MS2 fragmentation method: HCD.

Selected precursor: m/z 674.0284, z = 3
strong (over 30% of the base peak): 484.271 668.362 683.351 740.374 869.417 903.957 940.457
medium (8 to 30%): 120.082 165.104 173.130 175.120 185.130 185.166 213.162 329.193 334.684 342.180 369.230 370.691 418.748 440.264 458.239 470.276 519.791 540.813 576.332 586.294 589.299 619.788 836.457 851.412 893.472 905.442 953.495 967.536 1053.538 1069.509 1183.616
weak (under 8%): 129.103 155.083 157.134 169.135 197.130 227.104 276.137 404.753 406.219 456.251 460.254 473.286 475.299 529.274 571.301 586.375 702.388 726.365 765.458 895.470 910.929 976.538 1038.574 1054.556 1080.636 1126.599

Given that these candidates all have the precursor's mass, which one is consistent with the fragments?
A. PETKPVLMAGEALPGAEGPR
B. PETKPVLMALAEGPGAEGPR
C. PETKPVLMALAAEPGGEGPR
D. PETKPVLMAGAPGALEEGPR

B, which is PETKPVLMALAEGPGAEGPR. The matched b and y ions number 14 for A, 20 for B, 14 for C and 10 for D.

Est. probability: 0.99
Peak identities: y8+ = 740.37; y9+ = 869.42; y7+ = 683.35; y10+ = 940.46; b9++ = 484.27; y7++ = 342.18; int(VL-CO) = 185.17; b9+ = 967.54; y3+ = 329.19; y19-NH3++ = 953.50; int(VL) = 213.16; y6+ = 586.29; y11+ = 1053.54; y4+ = 458.24; b10++ = 540.81; b11++ = 576.33; y1+ = 175.12; y8++ = 370.69; y3++ = 165.10; y9-H2O+ = 851.41; int(AL) = 185.13; int(GP) = 155.08; b4+ = 456.25; b7+ = 765.46; y5+ = 529.27; b2+ = 227.10; int(PV-CO) = 169.14; int(PV) = 197.13; int(AL-CO) = 157.13